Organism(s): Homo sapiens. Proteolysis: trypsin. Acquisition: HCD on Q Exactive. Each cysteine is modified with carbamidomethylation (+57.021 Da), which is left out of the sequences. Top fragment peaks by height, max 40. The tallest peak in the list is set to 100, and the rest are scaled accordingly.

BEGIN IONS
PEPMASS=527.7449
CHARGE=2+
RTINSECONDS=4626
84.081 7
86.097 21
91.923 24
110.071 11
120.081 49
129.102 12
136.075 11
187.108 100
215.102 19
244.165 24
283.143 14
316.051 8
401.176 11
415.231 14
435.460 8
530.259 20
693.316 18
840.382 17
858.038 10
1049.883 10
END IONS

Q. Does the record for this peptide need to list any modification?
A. No.

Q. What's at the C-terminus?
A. Lysine (K)

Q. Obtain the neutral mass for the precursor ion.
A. It is 1053.475 Da, since (m/z − 1.00728) × 2 gives that value.

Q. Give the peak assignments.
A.
ion	m/z
y2 +PK	244.165
y4 +GN	415.231
y5 +D	530.259
y6 +Y	693.316
y7 +F	840.382
b2 +DV	215.102
y1-18	129.102
a2	187.108
imm. K-17	84.081
imm. F	120.081
imm. Y	136.075

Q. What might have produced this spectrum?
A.
1. DVFYDGNPK | 99%